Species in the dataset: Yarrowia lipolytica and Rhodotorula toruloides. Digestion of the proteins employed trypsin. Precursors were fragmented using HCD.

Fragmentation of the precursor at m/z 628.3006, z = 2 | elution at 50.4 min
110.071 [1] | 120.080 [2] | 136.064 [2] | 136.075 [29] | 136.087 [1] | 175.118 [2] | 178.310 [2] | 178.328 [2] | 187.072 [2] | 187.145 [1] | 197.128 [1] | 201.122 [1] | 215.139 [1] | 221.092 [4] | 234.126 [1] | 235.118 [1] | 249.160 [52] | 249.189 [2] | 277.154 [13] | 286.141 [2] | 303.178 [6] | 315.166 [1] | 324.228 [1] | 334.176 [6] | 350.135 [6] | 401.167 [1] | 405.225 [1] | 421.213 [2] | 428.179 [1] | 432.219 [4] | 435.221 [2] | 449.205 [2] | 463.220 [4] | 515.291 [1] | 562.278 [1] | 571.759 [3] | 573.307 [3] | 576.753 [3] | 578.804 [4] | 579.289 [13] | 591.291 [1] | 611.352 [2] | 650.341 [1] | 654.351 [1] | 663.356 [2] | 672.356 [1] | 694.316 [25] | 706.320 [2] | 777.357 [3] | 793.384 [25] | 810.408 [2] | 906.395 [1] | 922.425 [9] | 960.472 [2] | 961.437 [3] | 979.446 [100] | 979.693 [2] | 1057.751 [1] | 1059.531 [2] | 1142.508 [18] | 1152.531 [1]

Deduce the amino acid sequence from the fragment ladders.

A precursor at m/z 628.3006 with charge 2+ means a neutral mass of 1254.587 Da.

y series (read from the C-terminus; start 19.018, water plus a proton):
y1 175.118: +156.100 = R
y 303.178: +128.060 = possibly Q, or A + G (order not shown)
y 432.219: +129.041 = E
y 579.289: +147.070 = F
y 694.316: +115.027 = D
y 793.384: +99.068 = V
y 922.425: +129.041 = E
y 979.446: +57.021 = G
y 1142.508: +163.062 = Y
MH+ - last y ion: 113.09 = L/I

Series: b; read from: N-terminus; start: a proton (1.007):
b2 277.154: +276.147 = possibly L/I + Y (order not shown)
b3 334.176: +57.022 = G
b4 463.220: +129.044 = E

The steps fix LYGEVDFE<128.060>R, where a mass stands for residues that they leave open. L is written for L/I.

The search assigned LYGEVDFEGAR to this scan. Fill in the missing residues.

GA weighs 128.059, for the gap of 128.060.
Total: 1254.588 Da calculated, 1254.587 Da from the precursor.

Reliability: near certain
Fragment annotation:
- 120.080: imm F
- 136.075: imm Y
- 175.118: y1
- 187.072: internal GE
- 221.092: internal YG
- 249.160: a2
- 277.154: b2
- 286.141: internal GEV
- 303.178: y3
- 334.176: b3
- 350.135: internal YGE
- 401.167: internal GEVD
- 432.219: y4
- 435.221: a4
- 449.205: internal YGEV
- 463.220: b4
- 571.759: y10^2
- 579.289: y5
- 694.316: y6
- 793.384: y7
- 922.425: y8
- 961.437: y9-H2O
- 979.446: y9
- 1142.508: y10